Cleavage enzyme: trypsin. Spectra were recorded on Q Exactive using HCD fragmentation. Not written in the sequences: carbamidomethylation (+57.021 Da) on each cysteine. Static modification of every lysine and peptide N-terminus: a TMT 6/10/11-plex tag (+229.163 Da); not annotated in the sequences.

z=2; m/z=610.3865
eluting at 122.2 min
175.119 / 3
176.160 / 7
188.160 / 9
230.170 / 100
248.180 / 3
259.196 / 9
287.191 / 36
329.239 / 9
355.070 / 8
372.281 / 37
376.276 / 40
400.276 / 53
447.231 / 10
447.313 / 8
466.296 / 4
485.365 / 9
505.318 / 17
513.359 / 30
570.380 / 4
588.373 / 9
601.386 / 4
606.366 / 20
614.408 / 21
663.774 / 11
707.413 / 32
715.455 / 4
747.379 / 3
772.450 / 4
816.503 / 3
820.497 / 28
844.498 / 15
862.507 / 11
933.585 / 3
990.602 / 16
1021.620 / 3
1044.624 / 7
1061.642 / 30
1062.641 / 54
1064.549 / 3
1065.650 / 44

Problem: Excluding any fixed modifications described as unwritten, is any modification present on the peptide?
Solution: No, none.

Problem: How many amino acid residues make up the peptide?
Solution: 7 residues long.

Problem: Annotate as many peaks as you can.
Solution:
mz,ion
230.170,intact tag
259.196,a1
287.191,b1
372.281,a2
376.276,y1
400.276,b2
485.365,a3
505.318,y2
513.359,b3
601.386,precursor-18^2
606.366,y3
614.408,b4
707.413,y4
715.455,b5
816.503,a6
820.497,y5
844.498,b6
933.585,y6

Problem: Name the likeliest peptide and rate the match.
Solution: GILTTEK
Est. probability: 99%

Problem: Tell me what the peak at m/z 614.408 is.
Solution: The ion b4 gives the peak at m/z 614.408; it corresponds to the first 4 residues (GILT), charge 1+.

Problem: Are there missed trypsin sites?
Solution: Count: 0.

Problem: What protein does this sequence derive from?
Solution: Golgi phosphoprotein 3-like (GOLPH3L, Q9H4A5), residues 171 to 177.

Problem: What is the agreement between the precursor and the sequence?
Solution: The m/z should be 610.3867 in theory, so the error is -0.4 ppm.